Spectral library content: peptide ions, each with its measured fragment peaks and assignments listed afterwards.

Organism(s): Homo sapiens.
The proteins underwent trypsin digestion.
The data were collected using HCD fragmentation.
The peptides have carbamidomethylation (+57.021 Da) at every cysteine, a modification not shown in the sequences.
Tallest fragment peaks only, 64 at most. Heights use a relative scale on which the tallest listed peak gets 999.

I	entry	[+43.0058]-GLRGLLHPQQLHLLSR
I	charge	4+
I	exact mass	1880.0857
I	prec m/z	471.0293
No., MZ, relative abundance, ion
1, 994.583, 70, y8
2, 866.519, 244, y7
3, 837.418, 46, 
4, 827.430, 622, 
5, 809.420, 46, 
6, 790.467, 375, b7
7, 762.473, 83, a7
8, 740.396, 522, 
9, 738.462, 145, y6
10, 697.392, 70, b12++
11, 683.396, 39, 
12, 653.409, 999, b6
13, 648.344, 32, 
14, 628.865, 249, b11++
15, 625.400, 331, 
16, 615.366, 74, 
17, 614.863, 63, 
18, 610.404, 44, 
19, 606.345, 31, 
20, 604.320, 53, int PQQLH
21, 593.328, 233, 
22, 572.323, 325, b10++
23, 558.327, 54, 
24, 551.324, 38, 
25, 546.320, 472, y9++
26, 540.325, 179, b5
27, 528.801, 91, 
28, 516.809, 81, 
29, 512.329, 60, a5
30, 508.294, 105, b9++
31, 497.794, 53, y8++
32, 489.277, 64, y8-NH3++
33, 488.787, 69, y8-H2O++
34, 488.319, 603, y4
35, 467.261, 83, int PQQL
36, 466.776, 38, precursor-NH3++++
37, 465.265, 97, b12+++
38, 460.528, 36, 
39, 460.280, 73, 
40, 455.934, 136, 
41, 446.260, 151, 
42, 425.254, 32, y7-NH3++
43, 410.236, 55, y10+++
44, 395.738, 81, b7++
45, 381.742, 53, 
46, 375.235, 458, y3
47, 364.549, 212, y9+++
48, 354.177, 172, int PQQ
49, 313.193, 87, y5++
50, 302.663, 32, 
51, 288.667, 45, 
52, 276.155, 54, 
53, 267.150, 29, 
54, 262.151, 146, y2
55, 258.144, 40, 
56, 251.150, 35, int LH
57, 245.125, 41, y2-NH3
58, 226.119, 165, int PQ
59, 201.123, 137, int LS
60, 199.180, 37, 
61, 198.123, 47, int PQ-CO
62, 175.119, 73, y1
63, 173.128, 164, int LS-CO
64, 147.113, 33, 
END
Assignment confidence: 99%